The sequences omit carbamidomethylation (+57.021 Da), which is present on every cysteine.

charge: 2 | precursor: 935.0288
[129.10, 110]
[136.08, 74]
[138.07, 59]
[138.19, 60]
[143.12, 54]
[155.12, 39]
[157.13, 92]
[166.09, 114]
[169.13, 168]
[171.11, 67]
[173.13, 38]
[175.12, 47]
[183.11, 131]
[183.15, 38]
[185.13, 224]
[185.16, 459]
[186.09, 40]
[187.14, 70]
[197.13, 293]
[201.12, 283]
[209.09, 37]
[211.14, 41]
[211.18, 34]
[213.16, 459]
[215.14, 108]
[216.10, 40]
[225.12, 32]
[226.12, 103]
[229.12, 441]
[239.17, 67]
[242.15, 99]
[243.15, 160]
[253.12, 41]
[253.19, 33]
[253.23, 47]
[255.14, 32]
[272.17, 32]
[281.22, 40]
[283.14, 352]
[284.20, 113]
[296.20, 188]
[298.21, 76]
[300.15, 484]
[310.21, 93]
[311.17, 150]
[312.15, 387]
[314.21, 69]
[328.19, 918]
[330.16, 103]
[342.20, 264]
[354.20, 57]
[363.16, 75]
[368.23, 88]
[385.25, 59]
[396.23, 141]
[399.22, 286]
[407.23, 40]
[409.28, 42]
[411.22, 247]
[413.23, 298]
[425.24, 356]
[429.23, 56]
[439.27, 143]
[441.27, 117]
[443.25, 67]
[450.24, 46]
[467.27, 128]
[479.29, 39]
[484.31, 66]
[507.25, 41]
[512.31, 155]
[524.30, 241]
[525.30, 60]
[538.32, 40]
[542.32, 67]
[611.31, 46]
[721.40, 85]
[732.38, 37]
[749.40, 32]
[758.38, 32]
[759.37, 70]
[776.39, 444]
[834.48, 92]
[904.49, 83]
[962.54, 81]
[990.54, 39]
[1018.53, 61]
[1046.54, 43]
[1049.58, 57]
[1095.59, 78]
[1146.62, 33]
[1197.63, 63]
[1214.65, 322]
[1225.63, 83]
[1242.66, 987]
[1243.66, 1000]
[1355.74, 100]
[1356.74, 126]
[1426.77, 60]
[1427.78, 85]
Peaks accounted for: 166.09 -> y1 | 253.12 -> y2 | 776.39 -> y7 | 904.49 -> y8 | 1018.53 -> y9 | 1214.65 -> y11 | 213.16 -> b2 | 328.19 -> b3 | 441.27 -> b4 | 542.32 -> b5 | 363.16 -> y3-H2O | 758.38 -> y7-H2O | 759.37 -> y7-NH3 | 1197.63 -> y11-NH3 | 524.30 -> b5-H2O | 538.32 -> b10-H2O^2+ | 185.16 -> a2 | 283.14 -> internal-PGQ | 310.21 -> internal-IPV | 311.17 -> internal-PVN | 312.15 -> internal-DLT-H2O | 330.16 -> internal-DLT | 342.20 -> internal-LDL | 396.23 -> internal-PGQL | 439.27 -> internal-PVNK | 443.25 -> internal-LDLT | 611.31 -> internal-PGQLQS
Candidate: VLDLTIPVNKPGQLQSF (confidence 0.99)
Theoretical neutral mass: 1868.0407 Da
Intensity explained: 37%
Bonds covered: 10 of 16
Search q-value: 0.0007
Observed mass: 1868.043 Da
Residues the ladder does not order: V1-L2, P7-V8, P11-Q15

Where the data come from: The protease used was trypsin. The technique used to fragment the peptides was HCD.